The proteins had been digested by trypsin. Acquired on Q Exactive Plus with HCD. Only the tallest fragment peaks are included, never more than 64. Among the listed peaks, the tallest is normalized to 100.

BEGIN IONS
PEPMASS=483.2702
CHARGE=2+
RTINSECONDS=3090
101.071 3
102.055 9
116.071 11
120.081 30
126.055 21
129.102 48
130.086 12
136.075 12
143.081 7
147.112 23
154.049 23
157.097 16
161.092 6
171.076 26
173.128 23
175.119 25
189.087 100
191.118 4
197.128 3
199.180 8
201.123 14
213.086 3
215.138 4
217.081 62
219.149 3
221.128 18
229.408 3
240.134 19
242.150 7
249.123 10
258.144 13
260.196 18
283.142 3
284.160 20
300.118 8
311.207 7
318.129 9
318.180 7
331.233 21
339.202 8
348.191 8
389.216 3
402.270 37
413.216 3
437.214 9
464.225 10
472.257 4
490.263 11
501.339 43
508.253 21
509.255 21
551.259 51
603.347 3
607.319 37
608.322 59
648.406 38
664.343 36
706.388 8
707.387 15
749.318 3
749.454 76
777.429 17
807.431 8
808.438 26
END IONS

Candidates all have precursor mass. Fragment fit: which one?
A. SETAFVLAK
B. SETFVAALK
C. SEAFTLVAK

Select B (SETFVAALK).

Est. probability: 99%
Peak labels: 147.112 (y1), 260.196 (y2), 331.233 (y3), 402.270 (y4), 501.339 (y5), 648.406 (y6), 749.454 (y7), 217.081 (b2), 318.129 (b3), 129.102 (y1-H2O), 130.086 (y1-NH3), 300.118 (b3-H2O), 189.087 (a2), 242.150 (int. VAA), 318.180 (int. FVA), 348.191 (int. TFV), 389.216 (int. FVAA), 102.055 (imm. E), 120.081 (imm. F)